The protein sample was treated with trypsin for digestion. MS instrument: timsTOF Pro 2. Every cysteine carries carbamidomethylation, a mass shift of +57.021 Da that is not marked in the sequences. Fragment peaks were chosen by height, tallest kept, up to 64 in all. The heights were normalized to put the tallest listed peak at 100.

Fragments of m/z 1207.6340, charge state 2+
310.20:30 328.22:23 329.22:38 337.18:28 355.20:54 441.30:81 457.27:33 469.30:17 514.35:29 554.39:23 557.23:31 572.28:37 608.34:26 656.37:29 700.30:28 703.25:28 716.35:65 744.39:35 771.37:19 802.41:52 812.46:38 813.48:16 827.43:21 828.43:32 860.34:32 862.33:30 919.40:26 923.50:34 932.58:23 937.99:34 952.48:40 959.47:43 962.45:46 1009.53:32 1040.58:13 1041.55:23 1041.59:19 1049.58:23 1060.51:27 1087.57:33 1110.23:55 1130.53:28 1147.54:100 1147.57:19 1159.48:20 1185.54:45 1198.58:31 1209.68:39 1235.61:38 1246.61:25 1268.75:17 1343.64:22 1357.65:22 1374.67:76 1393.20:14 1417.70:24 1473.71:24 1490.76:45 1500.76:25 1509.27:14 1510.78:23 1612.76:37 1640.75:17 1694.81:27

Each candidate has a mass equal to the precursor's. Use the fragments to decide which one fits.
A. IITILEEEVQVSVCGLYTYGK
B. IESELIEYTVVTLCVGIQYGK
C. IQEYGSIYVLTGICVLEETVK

The answer is IITILEEEVQVSVCGLYTYGK, option A. The b and y ions that match come to 11 for A, 2 for B and 0 for C.

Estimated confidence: 99%
Identified fragments: 744.39 y6, 1060.51 y9, 1147.54 y10, 1246.61 y11, 1374.67 y12, 1473.71 y13, 328.22 b3, 441.30 b4, 554.39 b5, 812.46 b7, 1040.58 b9, 1130.53 y10-NH3, 1357.65 y12-NH3, 923.50 b8-H2O, 457.27 internal-TILE